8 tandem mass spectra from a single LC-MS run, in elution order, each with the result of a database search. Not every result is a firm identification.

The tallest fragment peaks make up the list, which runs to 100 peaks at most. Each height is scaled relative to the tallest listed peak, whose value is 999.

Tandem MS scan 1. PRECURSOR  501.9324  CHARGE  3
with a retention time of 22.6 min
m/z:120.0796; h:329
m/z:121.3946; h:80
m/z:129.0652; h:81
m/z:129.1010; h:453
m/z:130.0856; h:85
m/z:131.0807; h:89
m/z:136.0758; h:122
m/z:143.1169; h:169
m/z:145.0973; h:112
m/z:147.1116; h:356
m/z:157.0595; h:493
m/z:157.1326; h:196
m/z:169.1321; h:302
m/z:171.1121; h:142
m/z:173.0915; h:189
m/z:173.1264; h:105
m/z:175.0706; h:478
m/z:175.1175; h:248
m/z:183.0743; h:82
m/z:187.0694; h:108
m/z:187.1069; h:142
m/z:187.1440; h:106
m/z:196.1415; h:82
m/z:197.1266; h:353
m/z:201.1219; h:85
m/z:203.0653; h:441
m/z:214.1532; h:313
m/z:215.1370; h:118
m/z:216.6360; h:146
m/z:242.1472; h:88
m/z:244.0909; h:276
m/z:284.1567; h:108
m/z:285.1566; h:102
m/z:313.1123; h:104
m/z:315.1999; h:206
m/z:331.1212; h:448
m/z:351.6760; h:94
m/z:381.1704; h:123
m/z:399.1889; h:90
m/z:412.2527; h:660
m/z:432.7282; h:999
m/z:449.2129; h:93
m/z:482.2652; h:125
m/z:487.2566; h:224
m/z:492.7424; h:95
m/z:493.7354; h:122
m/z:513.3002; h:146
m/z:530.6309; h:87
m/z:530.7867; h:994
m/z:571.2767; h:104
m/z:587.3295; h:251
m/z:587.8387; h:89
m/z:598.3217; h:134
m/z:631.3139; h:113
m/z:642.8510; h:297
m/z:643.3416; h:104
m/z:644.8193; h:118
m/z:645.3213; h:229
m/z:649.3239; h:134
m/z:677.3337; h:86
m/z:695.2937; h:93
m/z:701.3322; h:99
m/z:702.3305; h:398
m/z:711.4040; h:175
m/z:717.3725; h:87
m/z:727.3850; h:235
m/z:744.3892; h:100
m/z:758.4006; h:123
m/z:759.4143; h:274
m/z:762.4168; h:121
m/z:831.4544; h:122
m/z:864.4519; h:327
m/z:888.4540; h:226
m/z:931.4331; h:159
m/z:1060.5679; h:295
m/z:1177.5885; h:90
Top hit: SN[+0.9840]QIPVHDVTPPAK, probable
Elemental formula: C66H106N18O22 | Monoisotopic mass: 1502.7729 Da | Mass error: +1.6 ppm | Bonds covered: 10 of 13 | Order taken from the database: S1-N2, D8-V9, P12-A13
Peak identities: y8^2+ at 432.7282, y10^2+ at 530.7867, y4 at 412.2527, a2 at 175.0706, y1-H2O at 129.1010, b3 at 331.1212, b2 at 203.0653, y1 at 147.1116, internal PV at 197.1266, y8 at 864.4519, internal QI-CO at 214.1532, internal PV-CO at 169.1321, y12-NH3^2+ at 642.8510, y10 at 1060.5679, internal N[+0.9840]Q at 244.0909, y11^2+ at 587.3295, y7 at 727.3850, y3 at 315.1999, y5 at 513.3002, internal PVHDVT at 649.3239, y9^2+ at 482.2652, b3-H2O at 313.1123, internal PVHD at 449.2129, internal QI at 242.1472, y2-NH3 at 201.1219, y1-NH3 at 130.0856

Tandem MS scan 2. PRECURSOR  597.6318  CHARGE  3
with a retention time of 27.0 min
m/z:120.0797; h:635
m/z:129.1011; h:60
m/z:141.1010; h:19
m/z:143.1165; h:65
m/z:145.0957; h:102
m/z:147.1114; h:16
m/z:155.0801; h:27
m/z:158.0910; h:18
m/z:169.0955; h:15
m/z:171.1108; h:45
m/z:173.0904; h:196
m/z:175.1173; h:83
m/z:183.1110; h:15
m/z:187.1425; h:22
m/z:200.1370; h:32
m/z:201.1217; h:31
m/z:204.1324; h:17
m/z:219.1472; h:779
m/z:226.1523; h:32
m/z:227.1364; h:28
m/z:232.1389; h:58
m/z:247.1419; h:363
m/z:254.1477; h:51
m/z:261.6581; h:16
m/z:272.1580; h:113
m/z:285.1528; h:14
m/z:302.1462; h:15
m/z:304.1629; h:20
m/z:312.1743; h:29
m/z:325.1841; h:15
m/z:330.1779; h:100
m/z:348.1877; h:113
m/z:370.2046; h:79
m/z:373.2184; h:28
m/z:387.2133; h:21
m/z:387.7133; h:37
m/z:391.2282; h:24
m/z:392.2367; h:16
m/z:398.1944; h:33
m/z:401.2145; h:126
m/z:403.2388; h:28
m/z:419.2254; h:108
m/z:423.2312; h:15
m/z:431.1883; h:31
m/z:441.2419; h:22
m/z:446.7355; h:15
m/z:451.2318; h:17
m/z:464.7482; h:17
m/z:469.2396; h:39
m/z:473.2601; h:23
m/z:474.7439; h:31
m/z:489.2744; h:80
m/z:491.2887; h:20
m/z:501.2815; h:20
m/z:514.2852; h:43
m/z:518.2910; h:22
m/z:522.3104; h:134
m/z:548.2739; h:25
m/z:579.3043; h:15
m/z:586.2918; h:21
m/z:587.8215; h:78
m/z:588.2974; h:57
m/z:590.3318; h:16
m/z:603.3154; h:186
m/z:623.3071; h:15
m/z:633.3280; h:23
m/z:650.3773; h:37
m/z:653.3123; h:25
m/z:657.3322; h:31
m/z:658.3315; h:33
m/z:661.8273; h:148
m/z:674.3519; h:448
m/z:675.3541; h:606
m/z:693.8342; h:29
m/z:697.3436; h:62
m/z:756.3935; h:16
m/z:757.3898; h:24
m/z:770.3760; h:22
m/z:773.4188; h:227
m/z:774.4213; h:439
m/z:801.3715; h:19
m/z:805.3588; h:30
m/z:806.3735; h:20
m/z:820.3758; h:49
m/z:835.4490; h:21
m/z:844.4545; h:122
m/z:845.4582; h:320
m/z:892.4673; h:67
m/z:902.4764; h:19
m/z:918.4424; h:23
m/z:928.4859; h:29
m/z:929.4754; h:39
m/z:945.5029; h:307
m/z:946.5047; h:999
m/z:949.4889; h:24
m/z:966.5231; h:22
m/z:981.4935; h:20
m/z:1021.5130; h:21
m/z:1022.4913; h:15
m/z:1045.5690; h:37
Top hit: SGGT[-18.0106]IAPGFEGGQQPLHR, outside chance / S[-18.0106]GGTIAPGFEGGQQPLHR, outside chance
Peak identities (top candidate): F immonium at 120.0797, y12^2+ at 661.8273, y4 at 522.3104, y1 at 175.1173, a5 at 370.2046, y8 at 892.4673, y13^2+ at 697.3436, b6 at 469.2396, y5 at 650.3773, b5 at 398.1944, y2 at 312.1743, b7-H2O at 548.2739, y12-NH3^2+ at 653.3123, a6 at 441.2419, b9 at 770.3760, y7 at 835.4490, y9 at 1021.5130, y1-NH3 at 158.0910, b6-H2O at 451.2318, y4^2+ at 261.6581, b8 at 623.3071, y8^2+ at 446.7355

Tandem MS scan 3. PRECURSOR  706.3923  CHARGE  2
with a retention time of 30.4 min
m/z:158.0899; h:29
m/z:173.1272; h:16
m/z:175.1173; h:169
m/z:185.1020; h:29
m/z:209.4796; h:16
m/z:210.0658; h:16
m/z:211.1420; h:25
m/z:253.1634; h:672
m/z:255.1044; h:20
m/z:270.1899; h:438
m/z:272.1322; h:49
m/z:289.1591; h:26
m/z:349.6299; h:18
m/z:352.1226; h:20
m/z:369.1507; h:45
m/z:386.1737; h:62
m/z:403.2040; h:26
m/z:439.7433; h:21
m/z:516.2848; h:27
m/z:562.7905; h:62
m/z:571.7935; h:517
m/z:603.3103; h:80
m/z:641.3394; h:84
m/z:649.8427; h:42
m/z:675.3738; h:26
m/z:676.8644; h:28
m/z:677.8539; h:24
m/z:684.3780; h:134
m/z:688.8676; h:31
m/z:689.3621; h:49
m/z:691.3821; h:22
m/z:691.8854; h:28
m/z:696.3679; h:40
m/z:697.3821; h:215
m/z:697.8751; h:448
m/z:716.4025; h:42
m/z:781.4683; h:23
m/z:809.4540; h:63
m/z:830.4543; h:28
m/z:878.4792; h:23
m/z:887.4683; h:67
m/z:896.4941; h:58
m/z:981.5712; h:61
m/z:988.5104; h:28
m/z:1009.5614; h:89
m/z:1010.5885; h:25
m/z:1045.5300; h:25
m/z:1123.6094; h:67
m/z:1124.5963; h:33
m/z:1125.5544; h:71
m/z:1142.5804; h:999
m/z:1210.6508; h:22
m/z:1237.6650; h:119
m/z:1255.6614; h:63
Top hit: LRPGTGNISINNR, secure
Elemental formula: C58H102N22O19 | Monoisotopic mass: 1410.7692 Da | Mass error: +0.6 ppm | Bonds covered: 11 of 12 | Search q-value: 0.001 | Peptide ends: one end was not made by the enzyme | Order taken from the database: G6-N7
Peak identities: y11 at 1142.5804, b2-NH3 at 253.1634, y11^2+ at 571.7935, p-NH3^2+ at 697.8751, b2 at 270.1899, p-H2O^2+ at 697.3821, y1 at 175.1173, b12 at 1237.6650, b10 at 1009.5614, y12-NH3^2+ at 641.3394, y5 at 603.3103, y11-NH3 at 1125.5544, y8 at 887.4683, b11 at 1123.6094, b8 at 809.4540, y3-NH3 at 386.1737, y11-H2O^2+ at 562.7905, a10 at 981.5712, b9 at 896.4941, y2-NH3 at 272.1322, y12^2+ at 649.8427, y6 at 716.4025, b7 at 696.3679, y1-NH3 at 158.0899, y9 at 988.5104, y4 at 516.2848, y2 at 289.1591, y3 at 403.2040, y10 at 1045.5300, b9-H2O at 878.4792, b9-H2O^2+ at 439.7433

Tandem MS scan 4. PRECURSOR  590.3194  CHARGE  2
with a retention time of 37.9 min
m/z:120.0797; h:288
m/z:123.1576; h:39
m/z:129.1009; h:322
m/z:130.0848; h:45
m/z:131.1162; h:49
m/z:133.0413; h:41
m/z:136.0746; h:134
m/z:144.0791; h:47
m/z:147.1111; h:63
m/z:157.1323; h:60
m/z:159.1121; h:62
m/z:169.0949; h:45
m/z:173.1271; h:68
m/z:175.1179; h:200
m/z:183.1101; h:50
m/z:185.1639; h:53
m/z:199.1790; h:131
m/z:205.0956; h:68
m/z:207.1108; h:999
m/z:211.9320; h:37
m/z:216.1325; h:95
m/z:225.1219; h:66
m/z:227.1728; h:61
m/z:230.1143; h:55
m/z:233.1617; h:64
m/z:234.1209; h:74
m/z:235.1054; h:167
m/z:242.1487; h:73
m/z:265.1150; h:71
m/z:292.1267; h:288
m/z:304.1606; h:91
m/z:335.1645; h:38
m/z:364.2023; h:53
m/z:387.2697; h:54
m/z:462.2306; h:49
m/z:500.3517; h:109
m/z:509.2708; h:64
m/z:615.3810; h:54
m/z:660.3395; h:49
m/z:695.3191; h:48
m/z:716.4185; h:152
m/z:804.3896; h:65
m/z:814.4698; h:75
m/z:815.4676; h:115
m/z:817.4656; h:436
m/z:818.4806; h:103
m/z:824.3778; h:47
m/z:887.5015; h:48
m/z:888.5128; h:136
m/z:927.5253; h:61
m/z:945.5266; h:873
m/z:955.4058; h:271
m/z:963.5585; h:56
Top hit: SFGATTDLLVR, secure
Elemental formula: C52H86N14O17 | Monoisotopic mass: 1178.6295 Da | Mass error: -4.5 ppm | Bonds covered: 8 of 10 | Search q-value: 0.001 | Peptide ends: one end was not made by the enzyme | Order taken from the database: S1-F2, L9-V10
Peak identities: a2 at 207.1108, y9 at 945.5266, y7 at 817.4656, F immonium at 120.0797, b3 at 292.1267, y1 at 175.1179, b2 at 235.1054, y6 at 716.4185, y8 at 888.5128, internal LL-CO at 199.1790, y4 at 500.3517, internal FG at 205.0956, internal LL at 227.1728, y9-H2O at 927.5253, y3 at 387.2697, y5 at 615.3810

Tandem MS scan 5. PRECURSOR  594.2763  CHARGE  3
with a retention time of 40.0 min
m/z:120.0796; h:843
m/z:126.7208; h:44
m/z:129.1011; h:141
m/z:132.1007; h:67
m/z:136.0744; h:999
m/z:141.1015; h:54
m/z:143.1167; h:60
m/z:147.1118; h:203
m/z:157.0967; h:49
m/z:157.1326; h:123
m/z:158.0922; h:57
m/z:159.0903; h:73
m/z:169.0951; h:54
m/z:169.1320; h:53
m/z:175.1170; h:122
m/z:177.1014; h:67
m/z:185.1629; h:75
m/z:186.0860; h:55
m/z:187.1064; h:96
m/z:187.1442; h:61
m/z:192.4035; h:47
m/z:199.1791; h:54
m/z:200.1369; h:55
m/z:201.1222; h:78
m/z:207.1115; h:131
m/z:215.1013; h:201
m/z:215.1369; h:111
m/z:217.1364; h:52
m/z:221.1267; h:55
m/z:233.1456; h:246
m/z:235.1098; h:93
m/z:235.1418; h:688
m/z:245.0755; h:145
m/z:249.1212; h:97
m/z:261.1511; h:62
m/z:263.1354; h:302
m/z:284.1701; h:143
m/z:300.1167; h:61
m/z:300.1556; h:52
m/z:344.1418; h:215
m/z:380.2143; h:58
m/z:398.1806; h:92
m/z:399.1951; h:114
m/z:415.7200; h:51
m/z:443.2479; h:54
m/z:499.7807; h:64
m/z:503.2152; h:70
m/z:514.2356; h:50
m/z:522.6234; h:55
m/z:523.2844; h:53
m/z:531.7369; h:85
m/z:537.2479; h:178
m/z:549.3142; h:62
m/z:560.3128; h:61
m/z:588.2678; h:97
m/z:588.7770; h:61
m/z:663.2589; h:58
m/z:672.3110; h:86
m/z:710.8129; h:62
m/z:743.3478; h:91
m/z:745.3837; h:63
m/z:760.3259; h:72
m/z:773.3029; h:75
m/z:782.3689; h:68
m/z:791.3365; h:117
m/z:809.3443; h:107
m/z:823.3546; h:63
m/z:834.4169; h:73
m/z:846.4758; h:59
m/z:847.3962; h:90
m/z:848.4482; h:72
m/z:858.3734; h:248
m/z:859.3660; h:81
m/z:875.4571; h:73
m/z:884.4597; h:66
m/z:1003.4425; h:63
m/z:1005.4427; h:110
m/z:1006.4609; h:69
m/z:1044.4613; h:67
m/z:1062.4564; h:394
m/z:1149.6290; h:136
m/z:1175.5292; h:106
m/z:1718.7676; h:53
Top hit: unknown

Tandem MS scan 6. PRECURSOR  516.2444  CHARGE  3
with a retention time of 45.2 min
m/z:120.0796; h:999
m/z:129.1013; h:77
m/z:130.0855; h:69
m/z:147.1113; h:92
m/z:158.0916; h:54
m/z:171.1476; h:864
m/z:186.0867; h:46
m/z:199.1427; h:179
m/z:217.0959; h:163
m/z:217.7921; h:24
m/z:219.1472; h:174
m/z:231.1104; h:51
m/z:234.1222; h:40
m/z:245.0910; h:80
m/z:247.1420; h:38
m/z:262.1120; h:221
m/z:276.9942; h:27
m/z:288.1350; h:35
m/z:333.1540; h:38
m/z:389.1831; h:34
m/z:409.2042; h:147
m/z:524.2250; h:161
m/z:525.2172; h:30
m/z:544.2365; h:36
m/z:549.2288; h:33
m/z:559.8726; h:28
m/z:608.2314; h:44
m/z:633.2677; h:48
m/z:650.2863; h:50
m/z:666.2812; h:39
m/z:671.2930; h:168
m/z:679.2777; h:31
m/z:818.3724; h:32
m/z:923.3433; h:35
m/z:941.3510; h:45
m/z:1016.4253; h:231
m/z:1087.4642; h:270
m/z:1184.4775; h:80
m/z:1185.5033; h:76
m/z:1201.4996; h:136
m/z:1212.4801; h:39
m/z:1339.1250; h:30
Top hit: VVFNADT[-18.0106]FFDFDK, uncertain / VVFNAD[-18.0106]TFFDFDK, outside chance
Peak identities (top candidate): F immonium at 120.0796, a2 at 171.1476, y9 at 1087.4642, y8 at 1016.4253, b2 at 199.1427, internal VF-CO at 219.1472, y5 at 671.2930, y4 at 524.2250, y3 at 409.2042, y10 at 1201.4996, y1 at 147.1113, y10-NH3 at 1184.4775, y1-H2O at 129.1013, y1-NH3 at 130.0855, internal NA-CO at 158.0916, internal T[-18.0106]F at 231.1104, internal NA at 186.0867, y11-NH3^2+ at 666.2812, internal FNA at 333.1540, internal VF at 247.1420, y9^2+ at 544.2365, y6 at 818.3724

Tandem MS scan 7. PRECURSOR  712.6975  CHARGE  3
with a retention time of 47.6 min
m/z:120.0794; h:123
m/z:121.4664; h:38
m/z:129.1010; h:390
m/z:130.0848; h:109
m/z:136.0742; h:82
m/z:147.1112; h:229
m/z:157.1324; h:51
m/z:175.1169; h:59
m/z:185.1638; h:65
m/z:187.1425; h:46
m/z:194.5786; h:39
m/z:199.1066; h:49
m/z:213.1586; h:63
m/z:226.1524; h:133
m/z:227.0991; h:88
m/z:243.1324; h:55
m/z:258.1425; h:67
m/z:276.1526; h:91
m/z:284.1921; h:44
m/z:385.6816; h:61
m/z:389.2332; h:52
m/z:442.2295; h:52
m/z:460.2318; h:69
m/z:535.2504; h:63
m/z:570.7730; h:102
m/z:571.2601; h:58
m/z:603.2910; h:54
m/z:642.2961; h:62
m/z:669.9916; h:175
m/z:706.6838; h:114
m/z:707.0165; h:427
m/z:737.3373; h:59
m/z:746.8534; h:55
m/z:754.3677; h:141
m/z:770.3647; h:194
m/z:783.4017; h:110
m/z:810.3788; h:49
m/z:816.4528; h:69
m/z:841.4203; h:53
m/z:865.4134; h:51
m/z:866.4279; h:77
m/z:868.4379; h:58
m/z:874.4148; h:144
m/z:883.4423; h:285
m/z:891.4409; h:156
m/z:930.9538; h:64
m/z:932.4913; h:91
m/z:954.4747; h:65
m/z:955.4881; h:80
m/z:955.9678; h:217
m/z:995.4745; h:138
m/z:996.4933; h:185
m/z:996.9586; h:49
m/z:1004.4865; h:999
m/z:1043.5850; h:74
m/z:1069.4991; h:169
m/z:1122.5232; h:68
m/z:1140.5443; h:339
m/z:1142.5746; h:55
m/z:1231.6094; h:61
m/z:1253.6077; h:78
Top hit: KPETDAQLIADSISQQLEK and a sodium ion in place of a proton (+21.982 Da), position not fixed by the fragments, probable
Peak identities: y18^2+ at 1004.4865, p-NH3^3+ at 707.0165, y1-H2O at 129.1010, y10 at 1140.5443, b8 at 883.4423, y1 at 147.1112, y17^2+ at 955.9678, b7 at 770.3647, y18^3+ at 669.9916, y9 at 1069.4991, y16^2+ at 891.4409, b16^2+ at 874.4148, b18^2+ at 995.4745, b2 at 226.1524, p-H2O^3+ at 706.6838, y14^2+ at 783.4017, y1-NH3 at 130.0848, y10^2+ at 570.7730, y2 at 276.1526, y8 at 932.4913, internal PE at 227.0991, y11 at 1253.6077, b8-NH3 at 866.4279, y10-H2O at 1122.5232, y2-H2O at 258.1425, b17^2+ at 930.9538, y9^2+ at 535.2504, b6 at 642.2961, b7^2+ at 385.6816, b5 at 571.2601, internal LE at 243.1324, y3 at 389.2332, b8^2+ at 442.2295, b16-H2O^2+ at 865.4134, b15^2+ at 810.3788, internal PE-CO at 199.1066

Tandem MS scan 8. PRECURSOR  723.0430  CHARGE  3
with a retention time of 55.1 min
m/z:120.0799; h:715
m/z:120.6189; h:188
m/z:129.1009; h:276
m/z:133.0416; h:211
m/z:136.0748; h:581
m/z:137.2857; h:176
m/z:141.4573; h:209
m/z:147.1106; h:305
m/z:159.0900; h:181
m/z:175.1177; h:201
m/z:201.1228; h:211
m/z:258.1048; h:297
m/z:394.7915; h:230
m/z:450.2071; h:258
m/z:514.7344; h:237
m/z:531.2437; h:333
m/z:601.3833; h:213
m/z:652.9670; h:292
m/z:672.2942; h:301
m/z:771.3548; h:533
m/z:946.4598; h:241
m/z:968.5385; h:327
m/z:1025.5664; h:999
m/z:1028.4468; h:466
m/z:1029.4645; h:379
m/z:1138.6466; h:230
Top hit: IHNFC[+57.0215]VQELGGFYLDIIK with an M+1 precursor, probable
Elemental formula: C101H152N24O27S | Monoisotopic mass: 2165.0979 Da | Bonds covered: 8 of 17 | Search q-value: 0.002 | Order taken from the database: I1-C5, G11-Y13, L14-I17
Peak identities: y9 at 1025.5664, F immonium at 120.0799, Y immonium at 136.0748, b6 at 771.3548, b8 at 1028.4468, y8 at 968.5385, y1 at 147.1106, b5 at 672.2942, internal QE at 258.1048, y1-H2O at 129.1009, b7^2+ at 450.2071, b8^2+ at 514.7344, y10 at 1138.6466, y5 at 601.3833, C(cam) immonium at 133.0416

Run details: Proteolytic enzyme: trypsin. Mass spectrometer: Orbitrap Exploris 480. Fragmentation method: HCD.